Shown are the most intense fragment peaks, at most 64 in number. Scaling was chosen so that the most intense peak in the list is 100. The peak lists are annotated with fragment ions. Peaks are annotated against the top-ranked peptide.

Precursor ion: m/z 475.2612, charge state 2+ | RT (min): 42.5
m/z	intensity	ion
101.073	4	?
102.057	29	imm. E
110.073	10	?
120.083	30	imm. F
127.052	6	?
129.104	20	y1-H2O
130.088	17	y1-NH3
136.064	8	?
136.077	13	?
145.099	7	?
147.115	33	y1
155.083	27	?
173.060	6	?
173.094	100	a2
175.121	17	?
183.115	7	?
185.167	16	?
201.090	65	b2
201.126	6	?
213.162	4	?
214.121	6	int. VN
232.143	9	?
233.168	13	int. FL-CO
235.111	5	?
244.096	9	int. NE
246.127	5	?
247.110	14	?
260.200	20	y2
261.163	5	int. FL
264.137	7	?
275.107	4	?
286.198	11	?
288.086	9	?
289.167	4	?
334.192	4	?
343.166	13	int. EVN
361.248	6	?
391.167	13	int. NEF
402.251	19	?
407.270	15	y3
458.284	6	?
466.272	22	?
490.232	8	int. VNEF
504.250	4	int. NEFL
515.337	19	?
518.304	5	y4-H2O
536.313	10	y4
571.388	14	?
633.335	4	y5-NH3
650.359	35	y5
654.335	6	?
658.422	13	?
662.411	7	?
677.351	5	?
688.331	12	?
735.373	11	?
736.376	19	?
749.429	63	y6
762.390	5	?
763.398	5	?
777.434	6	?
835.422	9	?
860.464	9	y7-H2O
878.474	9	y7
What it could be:
- AEVNEFLK (very high, 99%)
PTMs: none | Chemical formula: C43H68N10O14 | Error: +17.0 ppm | Explained intensity: 58% | Bond coverage: 7 of 7 | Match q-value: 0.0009 | Stretches of unproven order: none
Probable second peptide in the scan: GDDFIINR, 2+, precursor 475.25. Ions: 173.060 b2 | 175.121 y1 | 288.086 b3 | 289.167 y2 | 402.251 y3 | 515.337 y4 | 662.411 y5 | 777.434 y6

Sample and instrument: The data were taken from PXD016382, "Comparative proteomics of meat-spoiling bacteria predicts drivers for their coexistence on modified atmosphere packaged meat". Recorded for this sample: material: bacterial cells; medium: meat simulation medium; time: exponential growth phase. Digestion was done with trypsin. Recorded with HCD fragmentation (instrument: Q Exactive HF-X).